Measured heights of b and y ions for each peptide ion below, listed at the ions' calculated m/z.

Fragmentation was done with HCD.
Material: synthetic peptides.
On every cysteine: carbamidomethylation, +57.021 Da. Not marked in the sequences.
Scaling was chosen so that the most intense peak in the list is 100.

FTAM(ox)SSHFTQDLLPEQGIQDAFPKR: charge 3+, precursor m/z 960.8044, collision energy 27
175.12 4 y1
249.12 1 b2
320.16 1 b3
400.27 14 y3
516.29 3 y9++
547.34 5 y4
577.75 1 b10++
580.31 8 y10++
618.37 9 y5
635.26 58 b11++
691.81 17 b12++
693.36 100 y12++
733.40 7 y6
748.35 5 b13++
749.90 11 y13++
806.45 3 y14++
861.46 15 y7
925.42 9 b16++
953.94 4 b17++
974.54 4 y8
978.51 1 y17++
1010.48 1 b18++
1026.43 3 b9
1031.56 20 y9
1120.58 9 y19++
1154.49 3 b10
1159.62 10 y10
1207.61 3 y21++
1269.52 11 b11
1288.66 5 y11
1382.60 17 b12
1385.72 67 y12
1495.69 41 b13
1498.80 3 y13
1721.78 2 b15

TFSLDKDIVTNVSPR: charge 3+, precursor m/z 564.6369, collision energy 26
175.12 2 y1
249.12 28 b2
272.17 8 y2
336.16 4 b3
337.19 8 y6++
359.20 38 y3
458.27 23 y4
460.74 3 b8++
560.80 3 b10++
564.82 32 y10++
572.32 35 y5
622.34 9 y11++
673.36 64 y6
678.88 11 y12++
722.39 100 y13++
772.43 12 y7
807.39 11 b7
885.52 3 y8
920.47 27 b8
1000.54 4 y9
1019.54 11 b9

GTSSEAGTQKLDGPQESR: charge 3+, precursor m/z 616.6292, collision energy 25
159.08 15 b2
262.15 3 y2
308.66 6 y5++
337.17 5 y6++
391.19 2 y3
451.22 1 y8++
462.18 4 b5
515.27 3 y9++
519.25 2 y4
533.22 4 b6
579.30 6 y10++
588.28 4 b12++
616.30 18 y5
616.79 12 b13++
629.82 12 y11++
658.33 70 y12++
673.33 23 y6
693.85 83 y13++
758.37 34 y14++
788.35 17 y7
793.87 2 b16++
801.89 48 y15++
837.38 2 b17++
845.41 100 y16++
901.44 7 y8
1029.53 2 y9
1175.55 2 b12
1232.58 2 b13

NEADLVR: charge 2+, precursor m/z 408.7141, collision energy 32
175.12 45 y1
244.09 17 b2
274.19 42 y2
315.13 3 b3
387.27 64 y3
502.30 76 y4
573.34 100 y5
702.38 15 y6

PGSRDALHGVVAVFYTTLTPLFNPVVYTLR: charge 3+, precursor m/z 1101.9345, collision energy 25
175.12 4 y1
446.23 2 b9++
495.76 7 b10++
545.29 12 b11++
552.31 5 y4
580.81 29 b12++
630.35 29 b13++
651.38 4 y5
659.88 11 y11++
697.36 4 b7
703.88 20 b14++
710.40 5 y12++
785.41 20 b15++
834.42 5 b8
835.94 12 b16++
847.50 11 y7
886.46 21 b17++
943.00 34 b18++
961.55 7 y8
990.51 5 b10
993.53 61 b19++
1089.58 5 b11
1098.59 4 b21++
1108.61 9 y9
1221.70 4 y10
1229.15 9 b23++
1259.69 9 b13
1318.75 100 y11
1419.80 38 y12
1532.88 9 y13
1633.93 5 y14
1734.98 5 y15
1898.04 5 y16
1986.04 4 b19

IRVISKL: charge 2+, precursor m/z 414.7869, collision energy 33
132.10 28 y1
260.20 17 y2
270.19 26 b2
285.19 3 b5++
347.23 6 y3
349.24 4 b6++
358.24 53 y6++
369.26 30 b3
460.31 2 y4
482.34 61 b4
569.38 100 b5
697.47 66 b6
715.48 47 y6

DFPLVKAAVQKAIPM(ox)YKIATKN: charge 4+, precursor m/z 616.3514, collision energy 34
133.06 100 y1
261.16 27 y2
263.10 40 b2
273.67 2 y5++
337.71 3 y6++
360.16 18 b3
362.20 13 y3
419.25 2 y7++
433.24 20 y4
465.27 7 y12+++
473.24 9 b4
492.76 2 y8++
507.95 2 y13+++
540.98 3 y14+++
541.29 75 y9++
546.32 20 y5
572.31 5 b5
588.33 12 y16+++
597.83 7 y10++
631.03 22 y17+++
633.35 10 y11++
634.87 4 b12++
664.06 18 y18+++
674.42 5 y6
691.41 5 b13++
697.40 15 y12++
700.40 2 b6
701.75 10 y19+++
734.10 34 y20+++
761.43 5 y13++
771.44 4 b7
777.45 2 b21+++
837.48 5 y7
842.48 4 b8
846.48 8 y15++
882.00 12 y16++
946.05 5 y17++
984.52 2 y8
1081.57 21 y9

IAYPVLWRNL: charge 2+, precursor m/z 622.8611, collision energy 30
185.13 32 b2
348.19 7 b3
402.25 5 y3
449.27 53 y7++
530.80 31 y8++
544.31 2 b5
588.33 23 y4
701.41 35 y5
800.48 15 y6
897.53 100 y7
1060.59 14 y8
1131.63 7 y9

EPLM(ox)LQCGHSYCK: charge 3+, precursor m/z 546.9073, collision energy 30
147.11 14 y1
307.14 15 y2
347.65 13 y5++
376.16 6 y6++
456.18 32 y7++
470.21 15 y3
520.21 23 y8++
557.24 26 y4
576.75 100 y9++
650.27 60 y10++
694.30 9 y5
706.81 30 y11++
751.32 19 y6
755.34 2 y12++
911.35 36 y7
1039.41 11 y8
1152.49 10 y9

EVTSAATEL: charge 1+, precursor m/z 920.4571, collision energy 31
229.12 80 b2
261.14 25 y2
330.17 77 b3
362.19 43 y3
417.20 32 b4
433.23 14 y4
488.24 100 b5
504.27 11 y5
559.27 100 b6
660.32 30 b7
789.36 14 b8

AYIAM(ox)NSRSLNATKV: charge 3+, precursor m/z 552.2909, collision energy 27
235.11 36 b2
246.18 6 y2
347.23 2 y3
348.19 7 b3
418.27 1 y4
419.23 1 b4
488.28 2 y9++
532.31 2 y5
545.30 5 y10++
618.82 16 y11++
654.34 85 y12++
710.88 100 y13++
792.41 5 y14++

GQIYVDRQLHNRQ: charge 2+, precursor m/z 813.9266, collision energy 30
186.09 25 b2
299.17 12 b3
476.27 100 y7++
740.89 25 b12++

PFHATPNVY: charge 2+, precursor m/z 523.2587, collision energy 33
182.08 77 y1
277.64 2 b5++
281.15 12 y2
326.17 11 b6++
382.19 20 b3
383.19 33 b7++
395.19 2 y3
401.20 7 y7++
432.72 6 b8++
453.22 24 b4
492.25 5 y4
554.27 73 b5
593.29 3 y5
651.32 4 b6
664.33 2 y6
765.37 100 b7
864.44 19 b8

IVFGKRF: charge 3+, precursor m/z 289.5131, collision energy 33
254.16 7 y4++
322.19 7 y2
327.69 13 y5++
360.23 27 b3
450.28 7 y3
507.30 100 y4
654.37 41 y5